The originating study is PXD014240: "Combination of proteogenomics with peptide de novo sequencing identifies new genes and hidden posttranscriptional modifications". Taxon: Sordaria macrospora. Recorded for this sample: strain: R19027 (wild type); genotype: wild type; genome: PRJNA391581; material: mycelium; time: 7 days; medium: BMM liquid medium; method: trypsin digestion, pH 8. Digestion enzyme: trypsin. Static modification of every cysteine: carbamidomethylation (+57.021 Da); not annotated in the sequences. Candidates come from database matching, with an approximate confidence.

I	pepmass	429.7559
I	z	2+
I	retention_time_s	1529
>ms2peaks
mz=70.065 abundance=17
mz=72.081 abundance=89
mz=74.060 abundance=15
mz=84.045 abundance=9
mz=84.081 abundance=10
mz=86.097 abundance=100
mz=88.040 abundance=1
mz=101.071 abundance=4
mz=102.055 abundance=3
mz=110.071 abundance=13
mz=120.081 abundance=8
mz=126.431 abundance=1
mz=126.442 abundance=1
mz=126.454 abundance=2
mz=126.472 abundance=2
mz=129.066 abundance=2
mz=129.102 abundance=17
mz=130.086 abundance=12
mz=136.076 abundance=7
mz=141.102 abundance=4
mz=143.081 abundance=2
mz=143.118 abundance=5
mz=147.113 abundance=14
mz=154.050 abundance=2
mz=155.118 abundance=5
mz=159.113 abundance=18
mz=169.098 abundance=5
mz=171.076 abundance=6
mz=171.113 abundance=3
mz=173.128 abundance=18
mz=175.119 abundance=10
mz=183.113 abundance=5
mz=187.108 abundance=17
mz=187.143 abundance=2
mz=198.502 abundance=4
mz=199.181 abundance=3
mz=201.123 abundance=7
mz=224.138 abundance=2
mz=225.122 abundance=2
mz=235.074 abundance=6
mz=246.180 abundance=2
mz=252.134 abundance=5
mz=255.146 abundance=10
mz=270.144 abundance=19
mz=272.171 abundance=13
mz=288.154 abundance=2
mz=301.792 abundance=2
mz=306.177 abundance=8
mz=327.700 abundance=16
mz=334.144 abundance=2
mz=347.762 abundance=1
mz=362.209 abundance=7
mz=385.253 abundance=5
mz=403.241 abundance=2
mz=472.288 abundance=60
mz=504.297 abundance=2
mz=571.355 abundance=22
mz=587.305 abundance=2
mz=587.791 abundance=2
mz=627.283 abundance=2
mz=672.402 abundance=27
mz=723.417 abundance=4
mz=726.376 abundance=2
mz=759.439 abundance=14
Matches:
  VSSLSIPR (99%)
Modifications: none; Theoretical neutral mass: 857.4971 Da; Precursor error: +0.2 ppm; Share of listed intensity explained: 66%; Backbone bonds with an ion: 6 of 7; Species: Sordaria macrospora; Precursor neutral mass: 857.497 Da; Order taken from the database: S3-L4
Interpreted peaks: y1 = 175.119, y2 = 272.171, y3 = 385.253, y4 = 472.288, y6 = 672.402, y7 = 759.439, b2 = 187.108, y2-NH3 = 255.146, y6-H2O^2+ = 327.700, b2-H2O = 169.098, a2 = 159.113, int(SL-CO) = 173.128, int(SL-H2O) = 183.113, int(SL) = 201.123, int(SSL-H2O) = 270.144, int(SSL) = 288.154, imm P = 70.065, imm V = 72.081, imm L/I = 86.097